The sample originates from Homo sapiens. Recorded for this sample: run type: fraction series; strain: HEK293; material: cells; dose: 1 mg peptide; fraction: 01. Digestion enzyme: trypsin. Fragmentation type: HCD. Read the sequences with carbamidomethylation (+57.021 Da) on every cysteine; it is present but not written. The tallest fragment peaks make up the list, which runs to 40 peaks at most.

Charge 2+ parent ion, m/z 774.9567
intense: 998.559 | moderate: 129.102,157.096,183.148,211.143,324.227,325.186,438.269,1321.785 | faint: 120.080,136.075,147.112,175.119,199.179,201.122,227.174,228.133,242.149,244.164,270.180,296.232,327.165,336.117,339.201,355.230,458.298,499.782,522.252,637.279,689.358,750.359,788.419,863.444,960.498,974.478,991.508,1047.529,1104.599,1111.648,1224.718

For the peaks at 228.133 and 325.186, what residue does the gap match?
Here the gap is 97.053, a match for proline (P) with its residue mass of 97.053.

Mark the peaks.
y(1)	175.12
y(6)	689.36
y(7)	788.42
y(9)	998.56
y(9)++	499.78
y(10)	1111.65
y(11)	1224.72
y(12)	1321.79
b(2)	228.13
b(3)	325.19
b(4)	438.27
int(LP-CO)	183.15
int(LI-CO)	199.18
int(LP)	211.14
int(LI)	227.17
int(LPL)	324.23

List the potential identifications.
#1 [Carbamyl]-ALPLIPIVVEQTGR (0.99)

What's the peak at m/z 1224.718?
m/z 1224.718 is identified as y(11), representing the last 11 residues (LIPIVVEQTGR), charge 1+.

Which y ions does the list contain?
y1, y6, y7, y9, y10, y11 and y12.

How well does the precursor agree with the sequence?
Expected m/z 774.9590; deviation -3.0 ppm.

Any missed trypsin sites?
No missed sites.